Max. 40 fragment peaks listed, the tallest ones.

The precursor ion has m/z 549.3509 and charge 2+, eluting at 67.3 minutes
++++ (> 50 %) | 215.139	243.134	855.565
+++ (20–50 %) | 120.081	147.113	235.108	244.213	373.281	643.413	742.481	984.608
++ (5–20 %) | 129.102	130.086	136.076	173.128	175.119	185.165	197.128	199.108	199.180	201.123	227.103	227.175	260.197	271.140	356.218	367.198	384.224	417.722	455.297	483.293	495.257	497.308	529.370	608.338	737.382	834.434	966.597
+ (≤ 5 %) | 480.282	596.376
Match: IELVNGVLLK, probability 99%
Elemental formula: C51H92N12O14; Calculated mass: 1096.6856 Da; Matched intensity: 72%; Species: Entamoeba histolytica
Peak assignments: 129.102 -> y1-H2O | 130.086 -> y1-NH3 | 147.113 -> y1 | 199.180 -> int LL-CO | 215.139 -> a2 | 227.175 -> int LL | 243.134 -> b2 | 260.197 -> y2 | 271.140 -> int VNG | 356.218 -> b3 | 373.281 -> y3 | 384.224 -> int LVNG | 529.370 -> y5 | 608.338 -> b6-H2O | 643.413 -> y6 | 742.481 -> y7 | 855.565 -> y8 | 966.597 -> y9-H2O | 984.608 -> y9

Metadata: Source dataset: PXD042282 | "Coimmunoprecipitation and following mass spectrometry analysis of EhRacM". The sample was sourced from Entamoeba histolytica HM-1:IMSS. The digesting enzyme was trypsin. Acquisition instrument: Orbitrap Fusion Lumos.